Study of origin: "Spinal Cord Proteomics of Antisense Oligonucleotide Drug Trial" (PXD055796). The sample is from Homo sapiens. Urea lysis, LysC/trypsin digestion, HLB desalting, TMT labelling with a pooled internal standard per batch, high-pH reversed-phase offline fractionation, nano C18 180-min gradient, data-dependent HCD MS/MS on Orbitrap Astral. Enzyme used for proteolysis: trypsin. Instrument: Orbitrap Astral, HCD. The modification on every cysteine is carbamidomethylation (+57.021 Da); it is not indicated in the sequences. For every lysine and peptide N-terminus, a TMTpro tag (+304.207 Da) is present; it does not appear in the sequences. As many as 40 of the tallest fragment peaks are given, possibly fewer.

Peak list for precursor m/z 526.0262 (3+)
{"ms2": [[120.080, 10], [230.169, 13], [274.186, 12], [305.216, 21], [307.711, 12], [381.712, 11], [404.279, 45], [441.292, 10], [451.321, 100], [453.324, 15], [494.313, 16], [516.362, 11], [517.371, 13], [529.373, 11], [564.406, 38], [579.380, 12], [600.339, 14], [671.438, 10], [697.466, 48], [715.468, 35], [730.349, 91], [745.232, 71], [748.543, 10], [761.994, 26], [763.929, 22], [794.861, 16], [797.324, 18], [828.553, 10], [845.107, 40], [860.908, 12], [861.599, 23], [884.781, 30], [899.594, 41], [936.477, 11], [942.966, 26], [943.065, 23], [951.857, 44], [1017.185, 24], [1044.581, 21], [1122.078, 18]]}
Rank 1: VIPTLALLK (prob. 0.99)
Mods: only the fixed ones
Share of listed intensity explained: 36%
Source protein: Thioredoxin domain-containing protein 9 (TXNDC9, O14530)
Location: 142-150
Neutral mass: 1575.057 Da
Order not fixed by the main ion series: P3-T4
Fragment annotation:
y1: 451.321
y2: 564.406
y5: 861.599
b1: 404.279
b2: 517.371
b4: 715.468
b5: 828.553
b6: 899.594
b4-H2O: 697.466
cleaved tag: 305.216